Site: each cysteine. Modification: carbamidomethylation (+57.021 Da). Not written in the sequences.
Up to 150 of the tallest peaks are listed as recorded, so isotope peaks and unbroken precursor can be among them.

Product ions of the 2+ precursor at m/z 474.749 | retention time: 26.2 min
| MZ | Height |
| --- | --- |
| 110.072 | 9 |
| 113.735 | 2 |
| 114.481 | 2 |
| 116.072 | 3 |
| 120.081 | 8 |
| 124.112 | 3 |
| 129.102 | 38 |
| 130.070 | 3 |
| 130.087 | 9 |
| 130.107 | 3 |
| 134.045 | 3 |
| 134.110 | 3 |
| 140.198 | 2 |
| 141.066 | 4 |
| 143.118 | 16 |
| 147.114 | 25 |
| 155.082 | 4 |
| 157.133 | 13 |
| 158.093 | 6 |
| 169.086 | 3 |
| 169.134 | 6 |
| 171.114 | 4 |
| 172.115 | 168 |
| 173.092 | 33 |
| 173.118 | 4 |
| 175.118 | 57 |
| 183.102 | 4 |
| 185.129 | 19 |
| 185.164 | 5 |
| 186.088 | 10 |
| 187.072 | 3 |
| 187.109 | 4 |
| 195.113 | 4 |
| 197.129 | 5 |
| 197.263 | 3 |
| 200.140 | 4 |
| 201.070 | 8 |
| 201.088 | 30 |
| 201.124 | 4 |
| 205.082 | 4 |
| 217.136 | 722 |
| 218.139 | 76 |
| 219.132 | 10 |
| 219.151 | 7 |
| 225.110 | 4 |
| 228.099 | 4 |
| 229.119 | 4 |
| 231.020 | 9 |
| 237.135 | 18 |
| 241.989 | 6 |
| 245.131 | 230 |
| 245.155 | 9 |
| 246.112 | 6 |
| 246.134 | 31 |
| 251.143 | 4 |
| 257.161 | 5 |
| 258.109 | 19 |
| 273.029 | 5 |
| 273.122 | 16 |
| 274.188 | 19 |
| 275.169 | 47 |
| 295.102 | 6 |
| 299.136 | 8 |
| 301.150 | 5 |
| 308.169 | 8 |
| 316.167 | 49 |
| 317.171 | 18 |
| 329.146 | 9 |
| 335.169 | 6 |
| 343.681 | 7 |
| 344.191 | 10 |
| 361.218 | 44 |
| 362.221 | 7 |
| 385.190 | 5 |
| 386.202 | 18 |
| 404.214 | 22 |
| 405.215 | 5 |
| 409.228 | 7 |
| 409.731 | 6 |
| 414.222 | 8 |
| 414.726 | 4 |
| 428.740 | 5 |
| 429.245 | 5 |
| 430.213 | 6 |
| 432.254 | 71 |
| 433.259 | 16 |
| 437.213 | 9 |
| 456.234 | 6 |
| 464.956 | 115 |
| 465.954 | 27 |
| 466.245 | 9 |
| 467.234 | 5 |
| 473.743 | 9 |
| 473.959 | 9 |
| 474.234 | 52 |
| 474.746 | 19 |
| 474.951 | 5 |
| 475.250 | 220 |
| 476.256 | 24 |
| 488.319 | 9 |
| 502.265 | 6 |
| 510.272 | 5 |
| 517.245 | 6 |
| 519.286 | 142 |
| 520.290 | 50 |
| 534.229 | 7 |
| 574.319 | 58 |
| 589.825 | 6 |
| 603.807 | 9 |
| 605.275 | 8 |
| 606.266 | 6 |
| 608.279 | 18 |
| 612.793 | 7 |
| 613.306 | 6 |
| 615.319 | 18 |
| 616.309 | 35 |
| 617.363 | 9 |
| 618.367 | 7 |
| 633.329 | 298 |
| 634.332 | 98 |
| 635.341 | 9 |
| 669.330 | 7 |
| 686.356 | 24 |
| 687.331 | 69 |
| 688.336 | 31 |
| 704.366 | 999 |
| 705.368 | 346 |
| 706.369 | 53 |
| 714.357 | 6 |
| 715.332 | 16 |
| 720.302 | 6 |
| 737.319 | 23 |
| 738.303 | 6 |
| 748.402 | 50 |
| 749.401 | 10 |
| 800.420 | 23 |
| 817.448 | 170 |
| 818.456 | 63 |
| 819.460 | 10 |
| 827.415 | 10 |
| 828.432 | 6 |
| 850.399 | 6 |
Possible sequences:
* MLANSASVR	high, 99%
Monoisotopic mass: 947.4859 Da
Cleavages seen: 8 of 8
From protein: Dihydropyrimidinase-related protein 5 (DPYSL5, Q9BPU6)
Residues: 1-9
Stretches of unproven order: none
Peaks accounted for:
157.133 → internal-LA-CO
158.093 → y1-NH3
175.118 → y1
185.129 → internal-LA
186.088 → internal-AN
217.136 → a2
218.139 → a2 iso1
245.131 → b2
246.134 → b2 iso1
251.143 → y5-H2O++
257.161 → y2-NH3
274.188 → y2
316.167 → b3
317.171 → b3 iso1
343.681 → y7-H2O++
344.191 → y3-NH3
361.218 → y3
362.221 → y3 iso1
386.202 → internal-LANS
409.228 → y8++
409.731 → y8++ iso1
430.213 → b4
432.254 → y4
433.259 → y4 iso1
474.746 → prec++
502.265 → y5-NH3
517.245 → b5
519.286 → y5
520.290 → y5 iso1
615.319 → y6-H2O
616.309 → y6-NH3
633.329 → y6
634.332 → y6 iso1
635.341 → y6 iso2
686.356 → y7-H2O
704.366 → y7
705.368 → y7 iso1
706.369 → y7 iso2
800.420 → y8-NH3
817.448 → y8
818.456 → y8 iso1
819.460 → y8 iso2

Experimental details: The specimen is from Homo sapiens. Enzyme used for proteolysis: trypsin. Fragmentation method: HCD.